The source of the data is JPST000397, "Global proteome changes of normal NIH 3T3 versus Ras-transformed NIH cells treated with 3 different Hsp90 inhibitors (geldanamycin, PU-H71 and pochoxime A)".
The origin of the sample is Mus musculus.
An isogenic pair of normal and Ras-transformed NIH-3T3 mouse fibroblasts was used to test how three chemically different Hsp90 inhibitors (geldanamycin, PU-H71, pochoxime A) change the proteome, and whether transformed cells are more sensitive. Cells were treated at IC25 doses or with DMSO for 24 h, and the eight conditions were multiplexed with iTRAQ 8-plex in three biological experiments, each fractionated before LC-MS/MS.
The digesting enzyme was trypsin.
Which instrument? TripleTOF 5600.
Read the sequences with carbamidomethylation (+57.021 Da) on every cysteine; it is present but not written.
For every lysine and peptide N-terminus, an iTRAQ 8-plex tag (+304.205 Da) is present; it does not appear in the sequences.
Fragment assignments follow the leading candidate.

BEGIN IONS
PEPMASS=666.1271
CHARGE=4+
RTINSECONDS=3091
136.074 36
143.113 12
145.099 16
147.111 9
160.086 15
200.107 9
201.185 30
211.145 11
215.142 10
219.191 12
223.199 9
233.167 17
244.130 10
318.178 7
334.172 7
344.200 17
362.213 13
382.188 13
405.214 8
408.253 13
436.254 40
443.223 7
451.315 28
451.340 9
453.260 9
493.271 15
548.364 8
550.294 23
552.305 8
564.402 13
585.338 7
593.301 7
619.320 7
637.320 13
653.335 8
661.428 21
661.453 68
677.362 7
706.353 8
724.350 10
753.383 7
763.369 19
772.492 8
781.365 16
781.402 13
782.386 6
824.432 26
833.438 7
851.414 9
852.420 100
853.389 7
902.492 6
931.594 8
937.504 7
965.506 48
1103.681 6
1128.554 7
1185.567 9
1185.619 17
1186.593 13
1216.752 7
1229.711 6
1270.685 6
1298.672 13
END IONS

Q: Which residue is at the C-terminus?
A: Lysine [K].

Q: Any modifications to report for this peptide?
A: Negative.

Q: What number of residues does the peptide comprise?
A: Number of residues: 21.

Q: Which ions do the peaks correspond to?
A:
y1 +K	451.315
y2 +L	564.402
y3 +P	661.453
y6 +AAQ	931.594
y8 +TA	1103.681
y9 +L	1216.752
b1 +M	436.254
b2 +G	493.271
b3 +G	550.294
b4 +S	637.320
b5 +S	724.350
b7 +GA	852.420
b8 +L	965.506
b9 +Y	1128.554
b10 +G	1185.567
b11 +L	1298.672
y4-NH3	772.492
b4-H2O	619.320
b5-H2O	706.353
b6-H2O	763.369
a1	408.253
a8	937.504
internal PL	211.145
internal TAA	244.130
internal GLF	318.178
internal LYG	334.172
internal GALY	405.214
imm Y	136.074

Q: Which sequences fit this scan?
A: MGGSSGALYGLFLTAAAQPLK
Conf.: secure, 99%

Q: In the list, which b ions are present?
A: b1, b2, b3, b4, b5, b7, b8, b9, b10 and b11.

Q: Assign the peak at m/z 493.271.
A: You are looking at b2 at m/z 493.271, which corresponds to the first 2 residues (MG), charge 1+.

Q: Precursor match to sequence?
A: The deviation from the calculated m/z of 666.1278 is -1.1 ppm.